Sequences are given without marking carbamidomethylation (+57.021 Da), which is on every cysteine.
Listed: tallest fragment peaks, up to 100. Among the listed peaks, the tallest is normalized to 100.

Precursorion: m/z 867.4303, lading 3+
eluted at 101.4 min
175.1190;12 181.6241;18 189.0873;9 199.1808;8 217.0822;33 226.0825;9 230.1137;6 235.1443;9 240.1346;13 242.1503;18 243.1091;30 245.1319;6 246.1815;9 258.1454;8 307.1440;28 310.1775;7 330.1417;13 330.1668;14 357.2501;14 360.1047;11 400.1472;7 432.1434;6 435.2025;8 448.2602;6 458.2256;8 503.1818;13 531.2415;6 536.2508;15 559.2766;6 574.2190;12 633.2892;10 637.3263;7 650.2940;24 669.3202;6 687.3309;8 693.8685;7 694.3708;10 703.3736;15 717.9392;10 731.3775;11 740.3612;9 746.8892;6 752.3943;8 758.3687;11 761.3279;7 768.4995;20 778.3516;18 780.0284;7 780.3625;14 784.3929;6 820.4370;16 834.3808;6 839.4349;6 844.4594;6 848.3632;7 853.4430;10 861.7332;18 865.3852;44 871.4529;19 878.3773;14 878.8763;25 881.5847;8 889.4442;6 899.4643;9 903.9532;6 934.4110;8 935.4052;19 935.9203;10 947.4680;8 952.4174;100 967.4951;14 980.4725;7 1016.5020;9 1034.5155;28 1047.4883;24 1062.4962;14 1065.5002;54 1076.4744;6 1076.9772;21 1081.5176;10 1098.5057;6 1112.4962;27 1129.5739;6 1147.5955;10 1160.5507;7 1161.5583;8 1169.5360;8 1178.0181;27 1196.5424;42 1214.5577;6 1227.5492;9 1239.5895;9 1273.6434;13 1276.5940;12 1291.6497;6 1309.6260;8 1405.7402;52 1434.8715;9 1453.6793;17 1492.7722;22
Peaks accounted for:
ion	m/z
a2	189.0873
b2	217.0822
internal-QT	230.1137
internal-IGS-18	240.1346
internal-LQ	242.1503
internal-QN	243.1091
internal-LM	245.1319
internal-IGS	258.1454
y2	307.1440
internal-SQN	330.1417
b3	330.1668
y3	435.2025
b4	458.2256
y4	536.2508
b5	559.2766
y5	650.2940
b6-18	669.3202
b6	687.3309
b7-18	740.3612
b7	758.3687
y6-17	761.3279
y6	778.3516
y7-17	848.3632
b8-18	853.4430
y7	865.3852
b8	871.4529
y8-18	934.4110
y8	952.4174
b9-18	1016.5020
b9	1034.5155
y9-18	1047.4883
y9	1065.5002
b10	1147.5955
y10	1196.5424
b12-18	1273.6434
b12	1291.6497
y11	1309.6260
y13	1453.6793
Best hit: SELQTQALYIGSLMLSSQNTQCK
Estimated confidence: 99%
Other possibilities: none found
Modified residues: only the fixed ones | Calculated mass: 2599.2622 Da | Matched intensity: 49% | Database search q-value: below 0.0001 | Neutral mass: 2599.269 Da
Probably mixed in: TDSEDNPQTLLFSATCPQWVYK/3 at m/z 867.41, with y2 310.1775, y6 820.4370, y7 980.4725, y8 1081.5176, b11 1214.5577, y10 1239.5895

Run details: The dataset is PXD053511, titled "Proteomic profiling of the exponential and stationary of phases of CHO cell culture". Taxonomy: Cricetulus griseus. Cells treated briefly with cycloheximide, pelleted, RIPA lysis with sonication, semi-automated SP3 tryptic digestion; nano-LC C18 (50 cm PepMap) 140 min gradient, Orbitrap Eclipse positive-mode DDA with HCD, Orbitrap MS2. Recorded for this sample: strain: CHO-K1GS (non-antibody producing); material: cell pellet; medium: CD FortiCHO with 4 mM L-glutamine; treatment: cycloheximide before harvest; dose: 100 µg/ml for 5 min; time: 96 h (exponential phase). For digestion, trypsin was used. The measurements used Orbitrap Eclipse as the mass spectrometer and HCD for fragmentation.